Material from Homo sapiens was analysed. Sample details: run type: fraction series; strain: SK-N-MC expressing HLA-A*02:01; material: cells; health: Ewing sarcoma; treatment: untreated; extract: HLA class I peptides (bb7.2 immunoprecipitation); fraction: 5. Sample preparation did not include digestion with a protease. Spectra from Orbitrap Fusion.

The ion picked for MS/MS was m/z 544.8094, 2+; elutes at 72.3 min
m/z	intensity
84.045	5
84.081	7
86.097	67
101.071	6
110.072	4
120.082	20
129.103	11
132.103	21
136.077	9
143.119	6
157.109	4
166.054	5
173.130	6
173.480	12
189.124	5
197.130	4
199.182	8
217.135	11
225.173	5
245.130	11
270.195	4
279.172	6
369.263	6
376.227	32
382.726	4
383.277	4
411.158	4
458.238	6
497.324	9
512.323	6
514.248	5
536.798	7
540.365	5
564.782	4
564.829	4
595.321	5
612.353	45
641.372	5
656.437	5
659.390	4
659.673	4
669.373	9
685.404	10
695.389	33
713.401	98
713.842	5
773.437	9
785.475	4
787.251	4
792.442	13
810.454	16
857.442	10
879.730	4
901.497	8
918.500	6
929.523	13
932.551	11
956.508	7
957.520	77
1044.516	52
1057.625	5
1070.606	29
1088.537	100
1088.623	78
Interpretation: RLVQDTPFL
Match confidence: 99%
Modified residues: none
Molecular formula: C50H81N13O14
Theoretical neutral mass: 1087.6026 Da
Matched intensity: 59%
Cleavages seen: 7 of 8
Protein match: Caspase recruitment domain-containing protein 19 (CARD19, Q96LW7)
Organism: Homo sapiens
Explained peaks: y1 132.103; y2 279.172; y3 376.227; b2 270.195; b3 369.263; b4 497.324; b5 612.353; b6 713.401; b7 810.454; b8 957.520; b5-NH3 595.321; b6-H2O 695.389; b7-H2O 792.442; a6 685.404; a8 929.523; precursor 1088.623; int. PF-CO 217.135; int. PF 245.130; immonium Q-NH3 84.045; immonium L/I 86.097; immonium Q 101.071; immonium F 120.082